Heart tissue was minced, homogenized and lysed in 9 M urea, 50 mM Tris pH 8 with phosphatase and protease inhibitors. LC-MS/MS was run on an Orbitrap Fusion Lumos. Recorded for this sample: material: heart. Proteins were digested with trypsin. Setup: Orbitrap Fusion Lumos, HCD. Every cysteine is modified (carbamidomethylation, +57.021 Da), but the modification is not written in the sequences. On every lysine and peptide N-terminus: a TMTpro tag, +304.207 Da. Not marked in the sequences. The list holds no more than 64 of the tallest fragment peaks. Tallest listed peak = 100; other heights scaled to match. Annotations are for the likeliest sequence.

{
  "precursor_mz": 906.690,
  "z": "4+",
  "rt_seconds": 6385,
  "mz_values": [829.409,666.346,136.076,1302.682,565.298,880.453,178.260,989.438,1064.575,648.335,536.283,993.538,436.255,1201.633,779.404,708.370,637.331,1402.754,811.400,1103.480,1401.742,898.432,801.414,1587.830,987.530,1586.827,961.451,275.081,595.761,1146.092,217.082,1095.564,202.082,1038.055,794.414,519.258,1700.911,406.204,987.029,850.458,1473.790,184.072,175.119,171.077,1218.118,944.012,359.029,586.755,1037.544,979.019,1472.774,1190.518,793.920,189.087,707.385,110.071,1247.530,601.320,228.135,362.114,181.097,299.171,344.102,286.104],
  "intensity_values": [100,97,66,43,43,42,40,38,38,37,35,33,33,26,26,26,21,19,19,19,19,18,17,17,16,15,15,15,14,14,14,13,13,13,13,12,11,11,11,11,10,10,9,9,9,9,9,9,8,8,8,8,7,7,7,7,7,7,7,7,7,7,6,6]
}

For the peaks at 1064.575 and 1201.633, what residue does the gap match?
Peak-to-peak difference 137.058; matches histidine (H), residue mass 137.059.

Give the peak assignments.
175.119 [y1] | 536.283 [y4] | 637.331 [y5] | 708.370 [y6] | 779.404 [y7] | 880.453 [y8] | 993.538 [y9] | 1064.575 [y10] | 1201.633 [y11] | 601.320 [y11++] | 1302.682 [y12] | 1401.742 [y13] | 1472.774 [y14] | 1586.827 [y15] | 793.920 [y15++] | 850.458 [y16++] | 987.029 [y19++] | 1037.544 [y20++] | 436.255 [b1] | 565.298 [b2] | 666.346 [b3] | 829.409 [b4] | 989.438 [b5] | 1103.480 [b6] | 1190.518 [b7] | 1247.530 [b8] | 519.258 [y4-NH3] | 648.335 [b3-H2O] | 811.400 [b4-H2O] | 801.414 [a4] | 961.451 [a5] | 171.077 [int(ST-H2O)] | 184.072 [int(NS-H2O)] | 189.087 [int(ST)] | 202.082 [int(NS)] | 217.082 [int(TD)] | 228.135 [int(IN)] | 275.081 [int(CN)] | 299.171 [int(INA)] | 344.102 [int(CNS-H2O)] | 362.114 [int(CNS)] | 110.071 [H immonium] | 136.076 [Y immonium] | 987.530 [y19++ 13C] | 1402.754 [y13 13C] | 1587.830 [y15 13C]

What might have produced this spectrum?
METYCNSGSTDTSSVINAVTHALTAATPYTR (confidence 0.99)